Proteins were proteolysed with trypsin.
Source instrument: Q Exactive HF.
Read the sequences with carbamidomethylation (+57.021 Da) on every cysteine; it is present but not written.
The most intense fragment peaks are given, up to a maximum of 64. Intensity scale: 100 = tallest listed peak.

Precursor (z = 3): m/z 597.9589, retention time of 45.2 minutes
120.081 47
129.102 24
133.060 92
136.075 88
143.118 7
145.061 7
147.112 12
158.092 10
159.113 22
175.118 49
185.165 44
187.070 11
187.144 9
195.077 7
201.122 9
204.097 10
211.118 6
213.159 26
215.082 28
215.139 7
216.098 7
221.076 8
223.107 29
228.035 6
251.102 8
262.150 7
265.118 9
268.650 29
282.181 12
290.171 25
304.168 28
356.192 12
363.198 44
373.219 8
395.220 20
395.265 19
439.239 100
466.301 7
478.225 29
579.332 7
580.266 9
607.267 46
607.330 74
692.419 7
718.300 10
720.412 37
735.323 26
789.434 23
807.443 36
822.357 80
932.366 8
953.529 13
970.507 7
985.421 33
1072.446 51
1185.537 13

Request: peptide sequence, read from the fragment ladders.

With m/z 597.9589 and charge 3+, the precursor has a neutral mass of 1790.855 Da.

y series read C-terminus first; origin at water plus a proton (19.018):
y1 175.118: +156.100 = R
y2 262.150: +87.032 = S
y3 363.198: +101.048 = T
y4 478.225: +115.027 = D
y5 607.267: +129.042 = E
y6 735.323: +128.056 = Q
y7 822.357: +87.034 = S
y8 985.421: +163.064 = Y
y9 1072.446: +87.025 = S
y10 1185.537: +113.091 = L/I
The last y ion falls 606.33 short of MH+, which corresponds to a gap, not read here

From the N-terminus, the b series, with one proton (1.007) as its origin:
b 439.239: +438.232 = a gap, not read here
b 607.330: +168.091 = a gap that may be A + P (this step gives no order)
b 720.412: +113.082 = L/I
b 807.443: +87.031 = S
b 970.507: +163.064 = Y

Putting the steps together: {438.232}{168.091}LSYSQEDTSR. This is not a full sequence. Mass does not tell L from I, so L stands for either.

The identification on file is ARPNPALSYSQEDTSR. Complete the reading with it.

ARPN weighs 438.234, for the gap of 438.232.
PA weighs 168.090, for the gap of 168.091.
Its calculated mass is 1790.855 Da, and the precursor gives 1790.855.

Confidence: confident
Explained peaks:
175.118,y1
262.150,y2
363.198,y3
478.225,y4
607.267,y5
735.323,y6
822.357,y7
985.421,y8
1072.446,y9
1185.537,y10
439.239,b4
268.650,b5++
607.330,b6
304.168,b6++
720.412,b7
807.443,b8
970.507,b9
158.092,y1-NH3
718.300,y6-NH3
211.118,b2-NH3
789.434,b8-H2O
395.220,b8-H2O++
579.332,a6
692.419,a7
201.122,internal LS
216.098,internal SQ
223.107,internal SY-CO
251.102,internal SY
282.181,internal PAL
136.075,imm Y